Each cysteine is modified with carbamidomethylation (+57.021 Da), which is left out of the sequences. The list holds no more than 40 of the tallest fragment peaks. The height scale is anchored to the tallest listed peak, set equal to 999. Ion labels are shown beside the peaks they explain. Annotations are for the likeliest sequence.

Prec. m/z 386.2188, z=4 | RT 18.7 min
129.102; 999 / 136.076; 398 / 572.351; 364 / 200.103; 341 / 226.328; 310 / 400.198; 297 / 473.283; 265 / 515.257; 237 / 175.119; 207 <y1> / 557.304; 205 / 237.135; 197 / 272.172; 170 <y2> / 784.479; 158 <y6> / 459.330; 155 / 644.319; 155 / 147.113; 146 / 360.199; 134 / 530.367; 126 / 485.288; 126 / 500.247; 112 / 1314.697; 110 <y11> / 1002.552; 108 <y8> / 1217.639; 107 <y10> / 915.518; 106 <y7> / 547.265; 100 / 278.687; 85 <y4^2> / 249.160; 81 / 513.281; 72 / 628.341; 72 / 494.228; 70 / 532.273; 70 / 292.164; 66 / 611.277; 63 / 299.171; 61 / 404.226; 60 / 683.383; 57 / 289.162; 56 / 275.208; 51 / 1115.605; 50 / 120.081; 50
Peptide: VKPTNSMIDRKPR 99%
Mods: none
Elemental formula: C65H116N22O19S
Calculated monoisotopic mass: 1540.8508 Da
Precursor mass error: -3.0 ppm
Backbone bonds with an ion: 8 of 12
Neutral mass: 1540.846 Da
Stretches of unproven order: V1-K2, T4-N5, I8-D9, R10-K11

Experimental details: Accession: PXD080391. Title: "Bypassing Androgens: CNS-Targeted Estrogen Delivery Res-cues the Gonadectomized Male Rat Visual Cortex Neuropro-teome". The material is from Rattus norvegicus. The sample: strain: Brown Norway; material: visual cortex; treatment: orchiectomy. For digestion, trypsin was used. The experiment used Orbitrap Exploris 480 as its mass spectrometer.